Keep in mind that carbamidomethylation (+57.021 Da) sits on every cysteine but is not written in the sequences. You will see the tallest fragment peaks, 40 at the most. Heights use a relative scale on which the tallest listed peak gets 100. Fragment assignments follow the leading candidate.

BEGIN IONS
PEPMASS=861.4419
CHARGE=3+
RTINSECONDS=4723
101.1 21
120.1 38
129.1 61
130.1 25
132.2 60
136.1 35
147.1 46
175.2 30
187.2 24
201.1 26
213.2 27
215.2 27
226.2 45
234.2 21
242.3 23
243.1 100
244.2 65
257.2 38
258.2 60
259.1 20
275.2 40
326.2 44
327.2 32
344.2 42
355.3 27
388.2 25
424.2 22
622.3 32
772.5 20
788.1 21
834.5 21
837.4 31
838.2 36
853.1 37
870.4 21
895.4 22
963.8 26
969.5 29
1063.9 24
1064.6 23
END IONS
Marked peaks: [(120.1, "F immonium"), (129.1, "y(1)-H2O"), (136.1, "Y immonium"), (147.1, "y(1)"), (215.2, "a(2)"), (243.1, "b(2)"), (257.2, "y(2)-H2O"), (258.2, "y(2)-NH3"), (275.2, "y(2)"), (326.2, "b(3)-H2O"), (344.2, "b(3)"), (388.2, "y(3)"), (622.3, "y(5)"), (834.5, "y(7)"), (837.4, "y(13)^2+"), (895.4, "y(14)^2+"), (963.8, "y(15)^2+"), (1063.9, "y(17)^2+")]
Peptide call: NQTITVHDIRPFYYPDSFIQK (very strong, 99%)
Mods: none
Elemental formula: C120H176N30O34
Theoretical neutral mass: 2581.2965 Da
Error: +2.8 ppm
Intensity explained: 52%
Observed mass: 2581.304 Da
Order taken from the database: N1-Q2, T5-V6, I9-Y14, P15-D16, S17-F18

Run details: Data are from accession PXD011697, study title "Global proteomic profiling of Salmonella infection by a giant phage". Taxon: Salmonella phage SPN3US. Recorded for this sample: material: cells; medium: M9CA medium with glucose. Proteins were subjected to digestion with trypsin. Instrument: Orbitrap Fusion Lumos. Expect fragment mass errors of up to 0.5 m/z.